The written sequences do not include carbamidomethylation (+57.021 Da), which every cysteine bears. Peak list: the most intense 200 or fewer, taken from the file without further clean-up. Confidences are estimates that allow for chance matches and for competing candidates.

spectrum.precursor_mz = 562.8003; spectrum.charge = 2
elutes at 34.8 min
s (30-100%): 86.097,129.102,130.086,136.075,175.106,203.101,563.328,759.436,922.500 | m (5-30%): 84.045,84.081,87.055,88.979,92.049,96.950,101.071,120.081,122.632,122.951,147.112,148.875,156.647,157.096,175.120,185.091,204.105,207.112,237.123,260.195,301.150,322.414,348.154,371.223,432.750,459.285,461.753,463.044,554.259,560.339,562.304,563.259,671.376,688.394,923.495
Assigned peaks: 147.11: y1 +K, 260.20: y2 +I, 459.29: y4 +AQ, 560.34: y5 +T, 688.39: y6 +Q, 759.44: y7 +A, 922.50: y8 +Y, 461.75: y8++, 203.10: b2 +TT, 129.10: y1-H2O, 130.09: y1-NH3, 371.22: y3-NH3, 671.38: y6-NH3, 185.09: b2-H2O, 348.15: b3-H2O, 175.11: a2, 301.15: int. AQT, 84.05: immonium Q-NH3, 84.08: immonium K-NH3, 86.10: immonium L/I, 101.07: immonium Q, 136.08: immonium Y, 204.11: b2 13C
Leading candidate: TTYAQTAQIK - confident
Monoisotopic mass: 1123.5873 Da; Intensity explained: 68%; Neutral mass: 1123.586 Da; Order not fixed by the main ion series: A7-Q8

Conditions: The sample: organism: bacterioplankton community (unclassified bacteria); material: seawater, 0.2-3 µm filter fraction (free-living bacteria); setting: coastal North Sea, 1 m depth, spring phytoplankton bloom; time: sampling day 7; time of day: 9 pm (late); fraction: gel slice 19. Protease for the digest: trypsin. Recorded with HCD fragmentation (instrument: Q Exactive).